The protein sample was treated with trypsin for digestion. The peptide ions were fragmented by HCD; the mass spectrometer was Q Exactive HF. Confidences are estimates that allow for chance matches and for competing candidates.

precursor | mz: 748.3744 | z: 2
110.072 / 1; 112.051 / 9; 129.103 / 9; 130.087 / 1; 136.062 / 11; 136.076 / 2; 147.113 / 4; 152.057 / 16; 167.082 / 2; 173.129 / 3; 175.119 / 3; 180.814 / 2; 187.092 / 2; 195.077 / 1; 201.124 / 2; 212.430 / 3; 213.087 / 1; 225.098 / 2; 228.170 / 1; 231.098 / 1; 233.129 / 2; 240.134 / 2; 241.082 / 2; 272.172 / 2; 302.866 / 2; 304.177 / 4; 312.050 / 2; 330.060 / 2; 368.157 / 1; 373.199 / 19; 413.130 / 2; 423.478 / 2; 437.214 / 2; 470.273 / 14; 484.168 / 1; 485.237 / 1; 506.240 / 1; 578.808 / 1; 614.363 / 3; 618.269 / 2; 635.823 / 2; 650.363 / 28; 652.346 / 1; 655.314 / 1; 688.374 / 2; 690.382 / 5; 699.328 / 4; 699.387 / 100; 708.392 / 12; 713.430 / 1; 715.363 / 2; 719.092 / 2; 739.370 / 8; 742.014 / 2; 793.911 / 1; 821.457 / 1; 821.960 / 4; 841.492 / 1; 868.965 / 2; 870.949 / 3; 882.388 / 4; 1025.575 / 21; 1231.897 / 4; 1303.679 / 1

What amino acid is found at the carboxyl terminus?
Arginine, i.e. R.

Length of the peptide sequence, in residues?
12 amino acid residues.

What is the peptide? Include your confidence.
RFS[Phospho]PSQVPIQTR, confident

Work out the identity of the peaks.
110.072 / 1 [?]; 112.051 / 9 [?]; 129.103 / 9 [?]; 130.087 / 1 [?]; 136.062 / 11 [?]; 136.076 / 2 [?]; 147.113 / 4 [?]; 152.057 / 16 [?]; 167.082 / 2 [?]; 173.129 / 3 [?]; 175.119 / 3 [y1]; 180.814 / 2 [?]; 187.092 / 2 [?]; 195.077 / 1 [?]; 201.124 / 2 [?]; 212.430 / 3 [?]; 213.087 / 1 [?]; 225.098 / 2 [?]; 228.170 / 1 [?]; 231.098 / 1 [?]; 233.129 / 2 [?]; 240.134 / 2 [?]; 241.082 / 2 [?]; 272.172 / 2 [?]; 302.866 / 2 [?]; 304.177 / 4 [b2]; 312.050 / 2 [?]; 330.060 / 2 [?]; 368.157 / 1 [?]; 373.199 / 19 [b3-98]; 413.130 / 2 [?]; 423.478 / 2 [?]; 437.214 / 2 [?]; 470.273 / 14 [?]; 484.168 / 1 [?]; 485.237 / 1 [?]; 506.240 / 1 [?]; 578.808 / 1 [?]; 614.363 / 3 [y5]; 618.269 / 2 [?]; 635.823 / 2 [?]; 650.363 / 28 [?]; 652.346 / 1 [?]; 655.314 / 1 [?]; 688.374 / 2 [?]; 690.382 / 5 [?]; 699.328 / 4 [?]; 699.387 / 100 [parent-98^2]; 708.392 / 12 [?]; 713.430 / 1 [y6]; 715.363 / 2 [?]; 719.092 / 2 [?]; 739.370 / 8 [parent-18^2]; 742.014 / 2 [?]; 793.911 / 1 [?]; 821.457 / 1 [?]; 821.960 / 4 [?]; 841.492 / 1 [y7]; 868.965 / 2 [?]; 870.949 / 3 [?]; 882.388 / 4 [b7]; 1025.575 / 21 [y9]; 1231.897 / 4 [?]; 1303.679 / 1 [?]